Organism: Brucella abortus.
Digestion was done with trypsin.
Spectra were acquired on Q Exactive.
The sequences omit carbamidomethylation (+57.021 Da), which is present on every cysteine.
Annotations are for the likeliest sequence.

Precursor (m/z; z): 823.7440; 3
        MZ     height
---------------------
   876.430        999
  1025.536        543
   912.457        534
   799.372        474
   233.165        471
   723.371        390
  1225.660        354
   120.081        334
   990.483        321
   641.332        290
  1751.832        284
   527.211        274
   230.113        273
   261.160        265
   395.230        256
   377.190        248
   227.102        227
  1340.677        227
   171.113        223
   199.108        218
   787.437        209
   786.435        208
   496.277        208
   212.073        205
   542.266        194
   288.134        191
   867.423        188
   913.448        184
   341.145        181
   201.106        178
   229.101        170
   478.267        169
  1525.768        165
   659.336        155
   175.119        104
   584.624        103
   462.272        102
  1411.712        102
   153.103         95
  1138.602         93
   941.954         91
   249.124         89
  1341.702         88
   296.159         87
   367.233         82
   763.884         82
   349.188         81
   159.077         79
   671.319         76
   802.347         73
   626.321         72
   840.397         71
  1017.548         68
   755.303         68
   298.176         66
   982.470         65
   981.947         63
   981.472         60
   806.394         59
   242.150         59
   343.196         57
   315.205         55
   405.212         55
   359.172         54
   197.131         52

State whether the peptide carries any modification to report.
None to report.

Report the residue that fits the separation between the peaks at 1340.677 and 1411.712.
The peaks are 71.035 apart, matching alanine (A) with residue mass 71.037.

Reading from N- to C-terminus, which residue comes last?
Arginine, i.e. R.

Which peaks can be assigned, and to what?
120.08 (imm F) | 159.08 (internal TG) | 175.12 (y1) | 199.11 (internal PE-CO) | 201.11 (internal PM-CO) | 227.10 (internal PE) | 229.10 (internal PM) | 230.11 (internal TGA) | 233.17 (a2) | 242.15 (internal IQ) | 249.12 (internal FT) | 261.16 (b2) | 341.15 (internal PEN) | 405.21 (y3) | 527.21 (internal PENAD) | 542.27 (y4) | 671.32 (y5) | 799.37 (y6) | 867.42 (y15-H2O^2+) | 876.43 (y15^2+) | 912.46 (y7) | 941.95 (y16^2+) | 981.47 (y17-H2O^2+) | 981.95 (y17-NH3^2+) | 990.48 (y17^2+) | 1025.54 (y8) | 1138.60 (y9) | 1225.66 (y10) | 1340.68 (y11) | 1411.71 (y12) | 1525.77 (y13) | 1751.83 (y15)

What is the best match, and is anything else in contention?
IFTGAPMPENADSIIIQEHTER
P(correct): 99%